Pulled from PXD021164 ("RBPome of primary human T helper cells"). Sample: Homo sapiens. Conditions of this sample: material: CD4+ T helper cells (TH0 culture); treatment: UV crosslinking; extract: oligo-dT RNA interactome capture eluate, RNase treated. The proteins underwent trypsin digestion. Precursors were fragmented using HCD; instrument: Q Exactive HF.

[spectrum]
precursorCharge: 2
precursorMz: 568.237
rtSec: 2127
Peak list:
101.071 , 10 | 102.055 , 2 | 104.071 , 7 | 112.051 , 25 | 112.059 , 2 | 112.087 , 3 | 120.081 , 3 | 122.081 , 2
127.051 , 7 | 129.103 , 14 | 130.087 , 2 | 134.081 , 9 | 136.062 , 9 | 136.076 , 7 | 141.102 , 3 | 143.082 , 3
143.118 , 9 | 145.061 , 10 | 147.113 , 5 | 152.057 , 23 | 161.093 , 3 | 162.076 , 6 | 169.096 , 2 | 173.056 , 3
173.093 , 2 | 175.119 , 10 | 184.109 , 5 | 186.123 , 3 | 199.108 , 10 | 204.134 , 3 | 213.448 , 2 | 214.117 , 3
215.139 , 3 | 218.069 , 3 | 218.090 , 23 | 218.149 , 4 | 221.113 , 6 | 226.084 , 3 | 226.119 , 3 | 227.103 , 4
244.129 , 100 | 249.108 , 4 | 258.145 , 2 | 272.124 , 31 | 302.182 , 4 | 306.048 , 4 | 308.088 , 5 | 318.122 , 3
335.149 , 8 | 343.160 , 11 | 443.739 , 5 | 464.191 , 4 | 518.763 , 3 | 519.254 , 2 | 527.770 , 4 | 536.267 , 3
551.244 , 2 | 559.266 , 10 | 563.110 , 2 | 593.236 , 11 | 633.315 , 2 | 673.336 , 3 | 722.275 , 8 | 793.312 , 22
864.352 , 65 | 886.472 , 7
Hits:
- [+57.0215]-DVAAEEEC[+57.0215]R - 0.60
- D[+57.0215]VAAEEEC[+57.0215]R - 0.30
Same sequence; the site is what is uncertain.
Explained peaks, assuming the first: 244.129 [a2] | 864.352 [y7] | 272.124 [b2] | 793.312 [y6] | 593.236 [y4] | 343.160 [b3] | 145.061 [a1] | 175.119 [y1] | 722.275 [y5] | 335.149 [y2] | 464.191 [y3] | 143.082 [int. AA] | 173.056 [b1] | 112.087 [R-NH3 immonium] | 318.122 [y2-NH3] | 102.055 [E immonium]